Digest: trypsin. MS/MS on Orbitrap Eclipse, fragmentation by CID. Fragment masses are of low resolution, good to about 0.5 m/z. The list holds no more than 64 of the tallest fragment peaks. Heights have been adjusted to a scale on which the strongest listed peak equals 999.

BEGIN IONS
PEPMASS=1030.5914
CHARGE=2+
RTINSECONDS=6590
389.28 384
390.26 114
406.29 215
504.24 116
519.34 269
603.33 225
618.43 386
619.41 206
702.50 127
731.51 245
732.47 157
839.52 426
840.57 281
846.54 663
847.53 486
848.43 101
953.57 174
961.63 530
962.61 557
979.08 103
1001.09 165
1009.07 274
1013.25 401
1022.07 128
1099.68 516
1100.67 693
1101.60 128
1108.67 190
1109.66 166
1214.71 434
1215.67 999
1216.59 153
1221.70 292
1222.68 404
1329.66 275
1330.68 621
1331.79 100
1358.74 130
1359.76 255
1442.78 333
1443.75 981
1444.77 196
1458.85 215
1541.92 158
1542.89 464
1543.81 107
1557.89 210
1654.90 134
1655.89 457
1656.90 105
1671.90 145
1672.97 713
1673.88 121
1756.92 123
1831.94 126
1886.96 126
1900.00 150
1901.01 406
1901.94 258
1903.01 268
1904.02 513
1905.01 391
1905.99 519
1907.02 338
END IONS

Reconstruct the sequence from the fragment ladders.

The neutral mass of the precursor (m/z 1030.5914, 2+) is 2059.168 Da.

The y series is read from the C-terminus and starts from water plus a proton (19.018):
y ion 389.28: +370.26 = residues left unassigned
y ion 504.24: +114.96 = D
y ion 603.33: +99.09 = V
y ion 702.50: +99.17 = V
y ion 839.52: +137.02 = H
y ion 1099.68: +260.16 = a gap that could be E + M, or F + L/I, or L/I + M(+15.99), or P + Y
y ion 1214.71: +115.03 = D
y ion 1329.66: +114.95 = D
y ion 1442.78: +113.12 = L/I
y ion 1541.92: +99.14 = V
y ion 1654.90: +112.98 = L/I
Last y ion to MH+: 405.28 = T with the terminal +304.21

Stepping through the b ions from the N-terminus, beginning from a proton (1.007):
b1 406.29: +405.28 = T with the terminal +304.21
b2 519.34: +113.05 = L/I
b3 618.43: +99.09 = V
b4 731.51: +113.08 = L/I
b5 846.54: +115.03 = D
b6 961.63: +115.09 = D
b7 1108.67: +147.04 = F
b8 1221.70: +113.03 = L/I
b9 1358.74: +137.04 = H
b ion 1671.90: +313.16 = residues left unassigned
Gap between the last b ion and the whole peptide (MH+, less water): 370.26 = residues left unassigned

Combined: (+304.21)-TLVLDDFLHVVD[370.26 Da]. These steps give only the mass of each gap. L is written for L/I.

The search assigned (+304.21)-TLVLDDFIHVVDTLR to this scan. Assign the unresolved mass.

370.26: TLR, 370.233 by calculation
The peptide's calculated mass is 2059.164 Da.

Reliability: confident, 99%
Matched peaks: 389.28 is y(3)+ +TLR | 504.24 is y(4)+ +D | 603.33 is y(5)+ +V | 702.50 is y(6)+ +V | 839.52 is y(7)+ +H | 1099.68 is y(9)+ +FI | 1214.71 is y(10)+ +D | 1329.66 is y(11)+ +D | 1442.78 is y(12)+ +L | 1541.92 is y(13)+ +V | 1654.90 is y(14)+ +L | 406.29 is b(1)+ +(+304.21)-T | 519.34 is b(2)+ +L | 618.43 is b(3)+ +V | 731.51 is b(4)+ +L | 846.54 is b(5)+ +D | 961.63 is b(6)+ +D | 1108.67 is b(7)+ +F | 1221.70 is b(8)+ +I | 1358.74 is b(9)+ +H | 1671.90 is b(12)+ +VVD | 390.26 is y(3)+ isotope | 619.41 is b(3)+ isotope | 840.57 is y(7)+ isotope | 1109.66 is b(7)+ isotope